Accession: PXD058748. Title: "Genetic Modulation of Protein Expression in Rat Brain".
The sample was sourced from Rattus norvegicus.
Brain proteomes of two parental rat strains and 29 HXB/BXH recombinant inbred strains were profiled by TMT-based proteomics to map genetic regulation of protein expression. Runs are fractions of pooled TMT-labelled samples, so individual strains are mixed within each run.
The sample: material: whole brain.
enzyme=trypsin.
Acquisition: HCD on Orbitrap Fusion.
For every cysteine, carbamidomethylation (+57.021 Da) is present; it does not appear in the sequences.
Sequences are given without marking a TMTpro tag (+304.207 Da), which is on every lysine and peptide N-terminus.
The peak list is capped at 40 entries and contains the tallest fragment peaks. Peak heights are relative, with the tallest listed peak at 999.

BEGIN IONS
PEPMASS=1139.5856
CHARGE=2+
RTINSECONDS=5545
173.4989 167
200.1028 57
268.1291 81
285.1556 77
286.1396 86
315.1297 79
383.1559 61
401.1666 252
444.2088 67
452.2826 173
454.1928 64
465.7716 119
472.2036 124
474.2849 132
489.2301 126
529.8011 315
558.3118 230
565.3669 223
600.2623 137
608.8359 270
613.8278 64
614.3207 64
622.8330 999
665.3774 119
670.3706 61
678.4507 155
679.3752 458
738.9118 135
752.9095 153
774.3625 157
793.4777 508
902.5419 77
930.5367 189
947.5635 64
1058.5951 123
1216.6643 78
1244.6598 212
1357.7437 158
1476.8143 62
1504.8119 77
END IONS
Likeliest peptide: FLLDHQGELFPSTDAQGV
ID confidence: very high, 99%
Not ruled out: -
Modified residues: only the fixed ones
Matched intensity: 56%
Bonds covered: 10 of 17
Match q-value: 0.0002
From protein: Rho GTPase activating protein 1 (Arhgap1, A0A0G2JYR5)
Protein positions: 518-535
Peak labels: y5 at 489.2301, y8 at 774.3625, b1 at 452.2826, b2 at 565.3669, b3 at 678.4507, b4 at 793.4777, b5 at 930.5367, b6 at 1058.5951, b8 at 1244.6598, b9 at 1357.7437, b9(2+) at 679.3752, b10 at 1504.8119, b10(2+) at 752.9095, y3-H2O at 285.1556, y3-NH3 at 286.1396, y5-NH3 at 472.2036, b9-H2O(2+) at 670.3706, a5 at 902.5419, a8 at 1216.6643, a10 at 1476.8143, int AQ at 200.1028, int QGE at 315.1297, int PSTD at 401.1666, int PSTDAQ at 600.2623